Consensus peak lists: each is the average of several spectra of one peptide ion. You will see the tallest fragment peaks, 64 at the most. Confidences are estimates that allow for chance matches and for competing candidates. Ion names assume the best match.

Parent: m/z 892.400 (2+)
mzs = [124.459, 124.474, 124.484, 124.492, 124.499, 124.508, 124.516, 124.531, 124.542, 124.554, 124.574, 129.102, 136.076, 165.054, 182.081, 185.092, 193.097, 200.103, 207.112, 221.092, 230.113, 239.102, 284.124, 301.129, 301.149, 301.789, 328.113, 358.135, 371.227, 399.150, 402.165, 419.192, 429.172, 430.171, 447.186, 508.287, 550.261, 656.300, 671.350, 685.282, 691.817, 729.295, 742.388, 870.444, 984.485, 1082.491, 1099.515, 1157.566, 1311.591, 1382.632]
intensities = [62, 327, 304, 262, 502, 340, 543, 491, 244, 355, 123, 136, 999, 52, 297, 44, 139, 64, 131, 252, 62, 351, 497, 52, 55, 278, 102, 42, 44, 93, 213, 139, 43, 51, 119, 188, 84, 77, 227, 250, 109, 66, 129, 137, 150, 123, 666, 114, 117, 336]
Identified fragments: 182.081: y1, 239.102: y2, 402.165: y3, 685.282: y6, 371.227: b3, 508.287: b4, 671.350: b5, 742.388: b6, 870.444: b7, 984.485: b8, 1099.515: b9, 550.261: b9(2+), 1311.591: b11, 656.300: b11(2+), 1382.632: b12, 691.817: b12(2+), 221.092: y2-H2O, 1082.491: b9-NH3, 200.103: internal AQ, 284.124: internal PDA, 301.129: internal HY, 328.113: internal DPD, 358.135: internal QND, 399.150: internal DPDA, 429.172: internal AQND, 430.171: internal EHY, 447.186: internal PDAY, 136.076: Imm-Y
Likeliest peptide: KLEHYAQNDPDAYGY, 0.99
Formula: C80H110N20O27
Share of listed intensity explained: 55%
Bonds covered: 11 of 14
Source protein: Serine/threonine kinase YeaG (yeaG, P0ACY3)
Protein's organism: Escherichia coli

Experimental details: Species of origin: Escherichia coli. Which fragmentation method? HCD.